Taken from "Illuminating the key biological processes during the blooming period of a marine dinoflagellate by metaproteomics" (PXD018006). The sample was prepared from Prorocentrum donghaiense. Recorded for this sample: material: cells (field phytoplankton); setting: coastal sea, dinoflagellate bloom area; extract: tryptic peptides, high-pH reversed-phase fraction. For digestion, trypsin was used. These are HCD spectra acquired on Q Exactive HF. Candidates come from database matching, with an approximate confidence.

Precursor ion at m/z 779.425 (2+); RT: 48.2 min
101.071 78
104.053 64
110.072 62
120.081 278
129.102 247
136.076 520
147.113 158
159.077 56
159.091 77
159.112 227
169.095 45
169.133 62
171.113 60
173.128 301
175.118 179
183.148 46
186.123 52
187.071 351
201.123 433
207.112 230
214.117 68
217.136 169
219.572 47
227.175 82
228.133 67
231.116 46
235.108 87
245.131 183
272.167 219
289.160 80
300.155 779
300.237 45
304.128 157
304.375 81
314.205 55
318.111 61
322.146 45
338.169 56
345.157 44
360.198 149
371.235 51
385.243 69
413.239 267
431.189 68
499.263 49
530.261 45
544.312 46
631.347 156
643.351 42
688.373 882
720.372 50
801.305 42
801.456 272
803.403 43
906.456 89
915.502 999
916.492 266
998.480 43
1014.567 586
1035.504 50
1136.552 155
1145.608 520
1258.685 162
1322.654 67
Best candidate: GEILMVNIGSLAAGGR [firm]
Chemical formula: C66H116N20O21S | Theoretical neutral mass: 1556.8345 Da | Intensity explained: 64% | Bonds covered: 11 of 15 | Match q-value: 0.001 | Neutral mass: 1556.835 Da | Residues the ladder does not order: G1-E2, S10-A12
Labelled peaks: imm. M = 104.053; a2 = 159.077; IG internal = 171.113; SL-28 internal = 173.128; y1 = 175.118; VN-28 internal = 186.123; b2 = 187.071; SL internal = 201.123; VN internal = 214.117; LM-28 internal = 217.136; IL internal = 227.175; NI internal = 228.133; MV internal = 231.116; LM internal = 245.131; y3 = 289.160; b3 = 300.155; MVN internal = 345.157; y4 = 360.198; a4 = 385.243; b4 = 413.239; y7 = 631.347; b6 = 643.351; y8 = 688.373; y9 = 801.456; y10 = 915.502; y11 = 1014.567; y12 = 1145.608; y13 = 1258.685